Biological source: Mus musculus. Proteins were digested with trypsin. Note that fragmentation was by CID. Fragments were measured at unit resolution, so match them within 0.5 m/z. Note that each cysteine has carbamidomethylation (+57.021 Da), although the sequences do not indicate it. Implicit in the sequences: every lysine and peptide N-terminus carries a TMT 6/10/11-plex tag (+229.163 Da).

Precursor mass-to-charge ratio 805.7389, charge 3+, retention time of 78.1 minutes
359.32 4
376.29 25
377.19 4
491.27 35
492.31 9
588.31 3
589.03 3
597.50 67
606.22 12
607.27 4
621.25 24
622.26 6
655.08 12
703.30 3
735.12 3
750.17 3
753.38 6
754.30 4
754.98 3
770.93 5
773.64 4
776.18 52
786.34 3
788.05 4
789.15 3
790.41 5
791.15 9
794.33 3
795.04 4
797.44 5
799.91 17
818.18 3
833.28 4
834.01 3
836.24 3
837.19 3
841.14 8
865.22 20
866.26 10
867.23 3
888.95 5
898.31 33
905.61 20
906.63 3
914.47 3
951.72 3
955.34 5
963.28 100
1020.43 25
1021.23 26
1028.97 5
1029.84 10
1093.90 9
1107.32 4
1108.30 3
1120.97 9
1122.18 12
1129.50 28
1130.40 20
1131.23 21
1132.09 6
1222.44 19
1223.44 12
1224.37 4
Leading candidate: EFDEDLEDKTEN[+0.9840]DK
ID confidence: secure, 98%
Modifications: deamidation on N12
Source protein: Neuronal-specific septin-3 (Septin3, Q9Z1S5)
Protein positions: 240-253
Precursor neutral mass: 2414.195 Da
Order not shown by the fragments: L6-E7, T10-E11
Peak identities:
* 376.29 = y1
* 491.27 = y2
* 606.22 = y3
* 597.50 = y6^2+
* 655.08 = y7^2+
* 776.18 = y9^2+
* 833.28 = y10^2+
* 898.31 = y11^2+
* 955.34 = y12^2+
* 1028.97 = y13^2+
* 621.25 = b3
* 865.22 = b5
* 1222.44 = b8
* 790.41 = b9^2+
* 905.61 = b11^2+
* 963.28 = b12^2+
* 799.91 = precursor-H2O^3+
* 377.19 = y1 M+1
* 492.31 = y2 M+1
* 607.27 = y3 M+1
* 622.26 = b3 M+1
* 866.26 = b5 M+1
* 1223.44 = b8 M+1